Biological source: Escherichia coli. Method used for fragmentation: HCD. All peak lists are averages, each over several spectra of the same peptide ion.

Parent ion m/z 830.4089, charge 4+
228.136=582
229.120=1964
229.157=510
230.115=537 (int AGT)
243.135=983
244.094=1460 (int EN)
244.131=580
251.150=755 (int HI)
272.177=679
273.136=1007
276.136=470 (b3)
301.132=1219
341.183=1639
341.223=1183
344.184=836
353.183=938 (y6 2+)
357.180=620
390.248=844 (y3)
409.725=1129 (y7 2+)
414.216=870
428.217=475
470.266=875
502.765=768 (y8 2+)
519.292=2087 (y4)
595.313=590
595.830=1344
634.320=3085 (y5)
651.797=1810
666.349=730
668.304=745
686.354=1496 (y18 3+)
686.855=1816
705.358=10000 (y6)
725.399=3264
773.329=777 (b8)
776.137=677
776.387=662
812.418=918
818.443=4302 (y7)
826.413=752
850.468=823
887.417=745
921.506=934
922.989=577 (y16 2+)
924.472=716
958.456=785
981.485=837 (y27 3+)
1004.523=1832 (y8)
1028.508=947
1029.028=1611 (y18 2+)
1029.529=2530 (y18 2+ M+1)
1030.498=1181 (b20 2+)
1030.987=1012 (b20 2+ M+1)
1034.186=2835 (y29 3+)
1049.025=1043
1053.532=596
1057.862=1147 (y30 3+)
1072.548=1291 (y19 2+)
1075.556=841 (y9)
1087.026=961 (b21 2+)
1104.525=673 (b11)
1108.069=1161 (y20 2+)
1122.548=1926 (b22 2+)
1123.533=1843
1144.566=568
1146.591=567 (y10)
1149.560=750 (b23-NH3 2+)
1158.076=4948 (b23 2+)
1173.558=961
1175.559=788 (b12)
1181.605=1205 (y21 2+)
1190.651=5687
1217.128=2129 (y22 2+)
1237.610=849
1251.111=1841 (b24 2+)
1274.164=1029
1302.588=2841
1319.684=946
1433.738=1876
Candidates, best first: {"FAGTGDSHIAFASPDENRSVLAAWIADESKR": 0.99}
Calculated mass: 3317.6065 Da | Share of listed intensity explained: 55% | Bonds covered: 20 of 30 | From protein: 2',3'-cyclic-nucleotide 2'-phosphodiesterase/3'-nucleotidase (cpdB, P08331) | Residues whose order the peaks leave open: G5-H8, P14-D15, E16-V20, S29-R31